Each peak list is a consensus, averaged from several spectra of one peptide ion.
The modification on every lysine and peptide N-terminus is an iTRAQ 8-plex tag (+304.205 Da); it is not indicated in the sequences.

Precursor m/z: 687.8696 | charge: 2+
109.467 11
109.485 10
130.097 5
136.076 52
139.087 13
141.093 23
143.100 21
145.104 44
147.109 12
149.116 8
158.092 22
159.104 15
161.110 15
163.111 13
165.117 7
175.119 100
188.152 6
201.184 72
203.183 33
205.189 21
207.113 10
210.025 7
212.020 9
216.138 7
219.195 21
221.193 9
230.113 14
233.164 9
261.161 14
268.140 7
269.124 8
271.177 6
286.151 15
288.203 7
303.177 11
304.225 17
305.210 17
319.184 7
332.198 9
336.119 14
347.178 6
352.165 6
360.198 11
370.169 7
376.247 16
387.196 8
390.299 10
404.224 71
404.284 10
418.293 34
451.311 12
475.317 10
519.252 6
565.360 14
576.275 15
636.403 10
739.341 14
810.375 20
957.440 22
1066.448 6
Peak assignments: y1 = 175.119; y2 = 303.177; y3 = 404.224; y4 = 519.252; y5 = 576.275; y6 = 739.341; y6^2 = 370.169; y7 = 810.375; y8 = 957.440; b1 = 418.293; b2 = 565.360; b3 = 636.403; y1-NH3 = 158.092; y2-NH3 = 286.151; y3-NH3 = 387.196; a1 = 390.299; internal-TQ = 230.113; internal-YGD = 336.119; imm(Y) = 136.076; whole tag = 305.210
Suggested sequence: IFAYGDTQR (99%)
Modifications: only the fixed ones
Monoisotopic mass: 1373.7246 Da
Explained intensity: 46%
Backbone bonds with an ion: 8 of 8
From protein: Catalase-3 (CAT3, Q42547)
Residues: 345-353
Taxon: Arabidopsis thaliana
Residues whose order the peaks leave open: none

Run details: Material from Arabidopsis thaliana was analysed. Dissociation method: HCD.